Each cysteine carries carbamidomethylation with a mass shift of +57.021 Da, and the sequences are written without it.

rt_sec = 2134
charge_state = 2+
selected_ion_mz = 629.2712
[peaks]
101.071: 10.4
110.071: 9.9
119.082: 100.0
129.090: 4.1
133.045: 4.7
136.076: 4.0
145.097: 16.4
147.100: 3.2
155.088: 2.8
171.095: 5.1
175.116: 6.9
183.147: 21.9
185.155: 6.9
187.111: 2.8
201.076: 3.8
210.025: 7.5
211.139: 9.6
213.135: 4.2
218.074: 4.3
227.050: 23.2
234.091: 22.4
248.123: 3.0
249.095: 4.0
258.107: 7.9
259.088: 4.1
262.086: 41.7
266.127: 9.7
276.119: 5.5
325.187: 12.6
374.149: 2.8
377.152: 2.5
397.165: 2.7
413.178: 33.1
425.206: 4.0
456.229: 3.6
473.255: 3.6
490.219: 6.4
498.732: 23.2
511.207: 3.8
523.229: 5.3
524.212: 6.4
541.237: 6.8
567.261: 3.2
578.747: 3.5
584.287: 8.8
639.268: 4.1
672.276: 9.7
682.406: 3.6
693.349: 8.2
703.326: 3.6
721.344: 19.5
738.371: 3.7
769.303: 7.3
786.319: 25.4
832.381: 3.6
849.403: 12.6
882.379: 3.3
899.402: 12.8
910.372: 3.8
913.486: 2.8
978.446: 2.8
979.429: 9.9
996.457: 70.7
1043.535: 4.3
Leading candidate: TCPLNMQHQE
Reliability: secure
Modified residues: only the fixed ones
Calculated monoisotopic mass: 1256.5278 Da
Intensity explained: 55%
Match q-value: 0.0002
Species: Homo sapiens
Peak annotations: 996.457 -> y8 | 262.086 -> b2 | 413.178 -> y3 | 786.319 -> y6 | 498.732 -> y8^2 | 234.091 -> a2 | 721.344 -> int. PLNMQH | 899.402 -> y7 | 325.187 -> int. PLN | 101.071 -> imm Q | 979.429 -> y8-NH3 | 110.071 -> imm H | 672.276 -> y5 | 266.127 -> int. QH | 584.287 -> int. PLNMQ | 258.107 -> y2-H2O | 541.237 -> y4 | 524.212 -> y4-NH3 | 490.219 -> y8-NH3^2 | 276.119 -> y2 | 523.229 -> y4-H2O | 511.207 -> int. NMQH | 456.229 -> int. PLNM | 578.747 -> y9^2 | 882.379 -> y7-NH3 | 978.446 -> y8-H2O | 374.149 -> int. NMQ | 397.165 -> int. MQH

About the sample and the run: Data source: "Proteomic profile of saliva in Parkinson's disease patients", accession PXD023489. The sample is from Homo sapiens. Sample conditions: material: saliva. Protease used: trypsin. What were the spectra measured on? Q Exactive.